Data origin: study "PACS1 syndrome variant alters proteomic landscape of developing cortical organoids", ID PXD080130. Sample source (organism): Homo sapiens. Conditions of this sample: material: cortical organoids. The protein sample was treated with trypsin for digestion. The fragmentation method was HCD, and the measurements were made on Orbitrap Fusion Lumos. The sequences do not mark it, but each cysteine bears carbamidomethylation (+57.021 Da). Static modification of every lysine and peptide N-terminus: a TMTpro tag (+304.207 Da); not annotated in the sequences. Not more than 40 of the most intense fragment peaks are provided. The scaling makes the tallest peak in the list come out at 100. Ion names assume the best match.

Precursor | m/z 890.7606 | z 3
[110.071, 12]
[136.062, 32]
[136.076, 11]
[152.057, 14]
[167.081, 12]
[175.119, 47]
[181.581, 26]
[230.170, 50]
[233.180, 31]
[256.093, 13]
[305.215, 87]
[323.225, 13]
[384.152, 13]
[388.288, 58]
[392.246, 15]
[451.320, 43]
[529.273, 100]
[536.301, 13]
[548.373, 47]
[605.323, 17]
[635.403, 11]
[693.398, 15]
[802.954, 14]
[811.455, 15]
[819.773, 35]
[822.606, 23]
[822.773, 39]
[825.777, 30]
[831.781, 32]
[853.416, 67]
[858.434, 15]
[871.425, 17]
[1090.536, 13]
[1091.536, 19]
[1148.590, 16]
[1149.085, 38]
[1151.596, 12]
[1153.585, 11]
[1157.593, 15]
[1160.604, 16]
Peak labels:
m/z 175.119: y1 +R
m/z 529.273: y4 +PQE
m/z 392.246: b1 +S
m/z 536.301: b3 +GS
m/z 853.416: y8-H3PO4
m/z 605.323: b4-H3PO4
m/z 1090.536: b8-H3PO4
m/z 811.455: b10-H3PO4^2+
m/z 305.215: intact tag
Leading candidate: SGSS[Phospho]QELDVKPSAS[Phospho]PQER
Certainty: 75%
Alternative assignments: SGSS[Phospho]QELDVKPS[Phospho]ASPQER (confidence 10%)
The peaks do not settle the modification site.
Protein match: Serine/arginine repetitive matrix protein 2 (SRRM2, Q9UQ35)
Location: 1539-1556
Species: Homo sapiens